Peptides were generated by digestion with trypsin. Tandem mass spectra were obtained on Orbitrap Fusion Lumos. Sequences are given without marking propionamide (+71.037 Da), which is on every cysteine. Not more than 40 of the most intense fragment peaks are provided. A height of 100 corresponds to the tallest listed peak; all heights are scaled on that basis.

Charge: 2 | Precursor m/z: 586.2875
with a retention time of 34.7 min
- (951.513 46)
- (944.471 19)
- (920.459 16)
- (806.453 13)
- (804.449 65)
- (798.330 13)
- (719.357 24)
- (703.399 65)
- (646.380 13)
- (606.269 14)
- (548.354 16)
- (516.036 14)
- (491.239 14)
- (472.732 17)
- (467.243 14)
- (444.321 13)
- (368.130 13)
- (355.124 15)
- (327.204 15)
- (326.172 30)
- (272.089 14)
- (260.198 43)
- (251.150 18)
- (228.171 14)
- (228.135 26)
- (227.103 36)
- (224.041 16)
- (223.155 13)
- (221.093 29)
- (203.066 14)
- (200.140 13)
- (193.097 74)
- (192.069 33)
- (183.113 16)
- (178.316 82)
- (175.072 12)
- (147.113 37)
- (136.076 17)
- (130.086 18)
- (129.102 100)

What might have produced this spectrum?
GYM[Oxidation]TGSDALIK 0.99

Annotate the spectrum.
129.102 y1-H2O+; 193.097 a2+; 804.449 y8+; 703.399 y7+; 260.198 y2+; 147.113 y1+; 221.093 b2+; 130.086 y1-NH3+; 136.076 Imm-Y; 467.243 y9-H2O++; 646.380 y6+; 368.130 b3+; 444.321 y4+

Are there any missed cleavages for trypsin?
Zero missed sites.